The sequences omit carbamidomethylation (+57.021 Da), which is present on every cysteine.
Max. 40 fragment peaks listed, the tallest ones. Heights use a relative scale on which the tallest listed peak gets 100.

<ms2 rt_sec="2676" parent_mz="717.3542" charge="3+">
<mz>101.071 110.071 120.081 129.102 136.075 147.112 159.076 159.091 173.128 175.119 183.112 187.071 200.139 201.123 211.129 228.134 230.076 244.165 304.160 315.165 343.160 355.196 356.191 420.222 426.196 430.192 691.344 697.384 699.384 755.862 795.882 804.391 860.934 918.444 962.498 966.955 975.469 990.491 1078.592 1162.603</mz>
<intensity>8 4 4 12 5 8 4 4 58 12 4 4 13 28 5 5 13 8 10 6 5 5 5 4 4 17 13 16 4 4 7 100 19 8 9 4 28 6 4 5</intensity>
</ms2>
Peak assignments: 175.119 [y1 +R], 304.160 [y2 +E], 691.344 [y11++], 755.862 [y12++ +E], 804.391 [y13++ +P], 860.934 [y14++ +I], 918.444 [y15++ +D], 975.469 [y16++ +N], 201.123 [b2 +TV], 315.165 [b3 +N], 430.192 [b4 +D], 795.882 [y13-NH3++], 966.955 [y16-NH3++], 183.112 [b2-H2O], 173.128 [a2], 159.076 [int. EG-CO], 187.071 [int. EG], 230.076 [int. ND], 343.160 [int. NDI], 101.071 [imm. Q], 136.075 [imm. Y]
Ranked matches:
1. TVNDIPEGYYQAPLREER - strong
PTMs: none; Calculated mass: 2149.0440 Da; Mass error: -1.5 ppm; Backbone bonds with an ion: 8 of 17; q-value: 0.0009; Neutral mass: 2149.041 Da; Residues whose order the peaks leave open: T1-V2, G8-E16

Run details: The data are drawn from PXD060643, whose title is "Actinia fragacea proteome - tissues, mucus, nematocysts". Sample source (organism): Actinia fragacea. The peptides come from proteins digested with trypsin. The peptides were measured on Q Exactive HF.